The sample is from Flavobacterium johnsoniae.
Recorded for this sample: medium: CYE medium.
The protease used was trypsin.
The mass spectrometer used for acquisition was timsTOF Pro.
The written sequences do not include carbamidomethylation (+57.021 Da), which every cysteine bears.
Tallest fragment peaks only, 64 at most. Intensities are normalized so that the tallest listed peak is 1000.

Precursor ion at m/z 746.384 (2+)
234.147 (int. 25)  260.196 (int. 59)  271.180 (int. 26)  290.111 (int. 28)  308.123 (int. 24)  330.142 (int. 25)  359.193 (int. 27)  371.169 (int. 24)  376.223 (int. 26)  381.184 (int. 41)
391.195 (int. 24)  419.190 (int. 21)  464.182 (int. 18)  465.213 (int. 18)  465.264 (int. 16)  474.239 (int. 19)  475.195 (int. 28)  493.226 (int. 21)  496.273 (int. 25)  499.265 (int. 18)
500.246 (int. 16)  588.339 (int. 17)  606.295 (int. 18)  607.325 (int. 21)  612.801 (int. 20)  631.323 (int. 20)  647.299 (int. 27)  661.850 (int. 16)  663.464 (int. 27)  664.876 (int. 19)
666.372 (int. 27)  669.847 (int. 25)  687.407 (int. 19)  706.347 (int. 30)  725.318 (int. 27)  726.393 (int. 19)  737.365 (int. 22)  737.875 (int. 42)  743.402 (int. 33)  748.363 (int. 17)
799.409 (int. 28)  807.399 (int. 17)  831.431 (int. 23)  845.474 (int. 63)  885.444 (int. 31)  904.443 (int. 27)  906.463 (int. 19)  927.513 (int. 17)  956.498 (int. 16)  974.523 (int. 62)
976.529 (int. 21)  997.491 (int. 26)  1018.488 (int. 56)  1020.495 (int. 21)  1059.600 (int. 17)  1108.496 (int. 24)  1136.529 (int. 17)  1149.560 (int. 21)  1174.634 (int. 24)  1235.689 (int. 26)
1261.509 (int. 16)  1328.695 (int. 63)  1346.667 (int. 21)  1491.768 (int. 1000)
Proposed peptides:
  YPGTVEGTVNVDIK | 99%
PTMs: none
Molecular formula: C66H106N16O23
Explained intensity: 59%
Backbone bonds with an ion: 9 of 13
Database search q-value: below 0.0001
Order not fixed by the main ion series: P2-G3, G7-T8, V11-D12, I13-K14
Ion assignments:
  260.196 y2
  391.195 a4
  419.190 b4
  500.246 b5-H2O
  588.339 y5
  607.325 y12-H2O²⁺
  647.299 b6
  687.407 y6
  737.875 p-NH3²⁺
  845.474 y8
  904.443 b9
  956.498 y9-H2O
  974.523 y9
  1018.488 b10
  1174.634 y11
  1328.695 y13
  1491.768 p